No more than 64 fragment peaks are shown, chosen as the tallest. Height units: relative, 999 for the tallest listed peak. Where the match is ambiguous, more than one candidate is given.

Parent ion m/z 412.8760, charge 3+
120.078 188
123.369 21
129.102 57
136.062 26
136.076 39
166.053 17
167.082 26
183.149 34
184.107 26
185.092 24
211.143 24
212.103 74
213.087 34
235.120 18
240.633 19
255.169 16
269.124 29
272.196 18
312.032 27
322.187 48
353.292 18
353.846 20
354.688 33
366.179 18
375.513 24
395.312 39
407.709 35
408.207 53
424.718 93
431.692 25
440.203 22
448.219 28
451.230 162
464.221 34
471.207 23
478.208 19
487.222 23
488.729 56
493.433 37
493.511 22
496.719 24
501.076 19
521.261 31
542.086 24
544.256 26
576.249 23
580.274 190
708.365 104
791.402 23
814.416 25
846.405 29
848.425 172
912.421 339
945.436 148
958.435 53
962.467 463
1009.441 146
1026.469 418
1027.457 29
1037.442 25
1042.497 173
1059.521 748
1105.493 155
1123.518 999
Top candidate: LPNGM(+15.99)KEERF
Probability: 0.99
Formula: C53H85N15O17S
Theoretical neutral mass: 1235.5969 Da
Backbone bonds with an ion: 7 of 9
Residues whose order the peaks leave open: G4-M5, R9-F10
Assignments:
y2: 322.187
y3: 451.230
y4: 580.274
y5: 708.365
y5^2: 354.688
y7: 912.421
y8: 1026.469
y9: 1123.518
b2: 211.143
y6-CH4SO: 791.402
y7-CH4SO: 848.425
y8-CH4SO: 962.467
y8-NH3: 1009.441
y9-CH4SO: 1059.521
y9-H2O: 1105.493
a2: 183.149
internal PN-CO: 184.107
internal PN: 212.103
internal PNG: 269.124
internal PNGM(+15.99)K: 544.256

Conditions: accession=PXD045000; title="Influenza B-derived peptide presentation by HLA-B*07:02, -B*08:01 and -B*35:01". Sample origin: Homo sapiens. Recorded for this sample: strain: C1R.B*35:01; material: B-lymphoblastoid cells; genotype: transfected with HLA-B*35:01; treatment: uninfected; extract: HLA class I peptides immunopurified with W6/32 antibody; fraction: pool 5. No protease was used to prepare these peptides. Spectra from Q Exactive.